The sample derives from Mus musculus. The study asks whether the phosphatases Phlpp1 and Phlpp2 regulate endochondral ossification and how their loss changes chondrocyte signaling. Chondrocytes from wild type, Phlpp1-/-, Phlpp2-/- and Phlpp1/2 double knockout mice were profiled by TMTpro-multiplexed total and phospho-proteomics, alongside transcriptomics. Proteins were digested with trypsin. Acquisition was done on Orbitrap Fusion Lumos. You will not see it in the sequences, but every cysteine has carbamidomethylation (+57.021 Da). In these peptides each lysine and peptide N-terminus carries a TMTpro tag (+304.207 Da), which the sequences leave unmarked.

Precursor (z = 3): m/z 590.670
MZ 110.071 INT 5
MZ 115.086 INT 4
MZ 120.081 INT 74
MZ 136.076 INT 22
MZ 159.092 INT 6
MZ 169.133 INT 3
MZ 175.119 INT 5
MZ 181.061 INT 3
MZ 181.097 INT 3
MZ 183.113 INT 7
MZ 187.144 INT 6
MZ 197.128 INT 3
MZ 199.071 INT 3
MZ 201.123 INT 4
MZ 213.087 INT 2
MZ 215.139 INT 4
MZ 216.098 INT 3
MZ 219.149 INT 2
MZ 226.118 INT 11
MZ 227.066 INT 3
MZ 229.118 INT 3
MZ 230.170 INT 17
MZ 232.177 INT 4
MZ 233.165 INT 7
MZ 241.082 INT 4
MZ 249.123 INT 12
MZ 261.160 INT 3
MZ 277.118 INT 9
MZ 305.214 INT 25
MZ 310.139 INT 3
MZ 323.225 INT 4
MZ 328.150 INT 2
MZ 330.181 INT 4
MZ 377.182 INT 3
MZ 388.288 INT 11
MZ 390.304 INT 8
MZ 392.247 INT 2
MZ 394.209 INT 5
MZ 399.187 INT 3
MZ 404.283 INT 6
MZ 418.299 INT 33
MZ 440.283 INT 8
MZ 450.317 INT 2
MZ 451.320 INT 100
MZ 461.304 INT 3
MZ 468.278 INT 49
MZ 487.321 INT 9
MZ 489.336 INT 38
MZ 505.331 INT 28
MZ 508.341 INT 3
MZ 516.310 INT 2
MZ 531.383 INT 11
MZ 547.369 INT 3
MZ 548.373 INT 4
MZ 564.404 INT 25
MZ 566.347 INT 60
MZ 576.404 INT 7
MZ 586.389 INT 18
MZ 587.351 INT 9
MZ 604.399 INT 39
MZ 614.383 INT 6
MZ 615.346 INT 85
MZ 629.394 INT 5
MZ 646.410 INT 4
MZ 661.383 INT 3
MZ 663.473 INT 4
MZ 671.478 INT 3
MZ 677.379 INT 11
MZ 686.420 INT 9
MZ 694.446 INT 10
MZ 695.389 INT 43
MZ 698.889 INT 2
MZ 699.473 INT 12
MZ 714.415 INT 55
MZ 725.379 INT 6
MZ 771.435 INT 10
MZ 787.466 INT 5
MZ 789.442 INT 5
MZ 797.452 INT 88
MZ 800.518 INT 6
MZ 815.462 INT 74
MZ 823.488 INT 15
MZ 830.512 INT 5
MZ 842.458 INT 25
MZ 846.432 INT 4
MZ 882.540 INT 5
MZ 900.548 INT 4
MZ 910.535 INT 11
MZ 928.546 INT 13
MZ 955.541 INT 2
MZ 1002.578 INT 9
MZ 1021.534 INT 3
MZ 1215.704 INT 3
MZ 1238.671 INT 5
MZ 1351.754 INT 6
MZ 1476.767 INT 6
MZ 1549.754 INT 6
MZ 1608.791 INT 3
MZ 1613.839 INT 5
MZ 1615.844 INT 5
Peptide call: YFVTLFEDK (prob. 99%)
Modifications: only the fixed ones | Calculated mass: 1768.9897 Da | Intensity explained: 62% | Backbone bonds with an ion: 8 of 8 | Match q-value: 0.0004 | Protein: HSPB1-associated protein 1 (Hspbap1, Q8BK58) | Precursor neutral mass: 1768.988 Da
Fragment matches: 451.320 is y1; 566.347 is y2; 695.389 is y3; 842.458 is y4; 955.541 is y5; 468.278 is b1; 615.346 is b2; 714.415 is b3; 815.462 is b4; 928.546 is b5; 677.379 is y3-H2O; 797.452 is b4-H2O; 910.535 is b5-H2O; 440.283 is a1; 587.351 is a2; 686.420 is a3; 787.466 is a4; 900.548 is a5; 183.113 is int VT-H2O; 187.144 is int TL-CO; 197.128 is int TL-H2O; 201.123 is int VT; 215.139 is int TL; 233.165 is int LF-CO; 249.123 is int FE-CO; 261.160 is int LF; 277.118 is int FE; 120.081 is imm. F; 136.076 is imm. Y; 305.214 is tag ion